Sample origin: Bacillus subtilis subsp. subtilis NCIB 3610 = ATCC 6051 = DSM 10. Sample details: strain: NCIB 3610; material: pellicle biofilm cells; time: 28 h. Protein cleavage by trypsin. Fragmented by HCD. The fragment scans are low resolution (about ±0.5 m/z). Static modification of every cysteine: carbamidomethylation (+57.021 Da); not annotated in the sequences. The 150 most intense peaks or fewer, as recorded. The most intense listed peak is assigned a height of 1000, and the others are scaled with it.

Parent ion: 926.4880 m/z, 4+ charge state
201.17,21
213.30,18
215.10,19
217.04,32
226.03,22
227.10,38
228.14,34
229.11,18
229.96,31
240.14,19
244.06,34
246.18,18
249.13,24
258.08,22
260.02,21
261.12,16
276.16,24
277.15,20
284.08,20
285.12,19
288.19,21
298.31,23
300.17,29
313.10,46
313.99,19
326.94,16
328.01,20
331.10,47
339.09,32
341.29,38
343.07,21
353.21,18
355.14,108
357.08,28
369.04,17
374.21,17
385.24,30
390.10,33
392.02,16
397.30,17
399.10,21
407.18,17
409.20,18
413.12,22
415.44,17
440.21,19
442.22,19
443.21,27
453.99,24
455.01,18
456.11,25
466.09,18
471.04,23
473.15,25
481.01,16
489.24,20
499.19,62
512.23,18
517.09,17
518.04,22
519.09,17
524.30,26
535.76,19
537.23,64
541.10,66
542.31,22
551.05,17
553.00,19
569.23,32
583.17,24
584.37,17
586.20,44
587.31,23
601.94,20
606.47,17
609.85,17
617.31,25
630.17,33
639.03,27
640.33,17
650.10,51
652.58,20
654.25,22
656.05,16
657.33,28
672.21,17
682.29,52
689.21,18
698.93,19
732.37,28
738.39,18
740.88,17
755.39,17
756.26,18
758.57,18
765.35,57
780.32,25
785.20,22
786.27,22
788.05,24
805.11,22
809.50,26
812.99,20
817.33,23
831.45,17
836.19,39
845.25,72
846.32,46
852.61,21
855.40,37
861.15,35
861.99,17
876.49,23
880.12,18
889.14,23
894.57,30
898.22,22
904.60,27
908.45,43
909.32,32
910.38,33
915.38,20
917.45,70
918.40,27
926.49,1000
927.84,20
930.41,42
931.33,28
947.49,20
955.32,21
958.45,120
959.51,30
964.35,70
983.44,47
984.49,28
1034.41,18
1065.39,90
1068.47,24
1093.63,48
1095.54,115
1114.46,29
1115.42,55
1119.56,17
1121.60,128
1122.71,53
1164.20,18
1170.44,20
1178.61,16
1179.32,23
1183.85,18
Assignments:
246.18,y2
489.24,y4
586.20,y5
587.31,y5 isotope
657.33,y6
682.29,b6
845.25,b7
846.32,b7 isotope
958.45,b8
959.51,b8 isotope
983.44,y18++
1065.39,y19++
1068.47,y10
1114.46,y20++
1121.60,b9
1122.71,b9 isotope
1178.61,y21++
Plausible peptides:
  IRQGNIYIYPEQVYFNSTLYGDLGLKAPNEVK (99%)
Modified residues: none
Chemical formula: C171H260N42O50
Theoretical neutral mass: 3701.9093 Da
Mass error: +3.7 ppm
Bond coverage: 13 of 31
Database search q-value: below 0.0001
Organism: Bacillus subtilis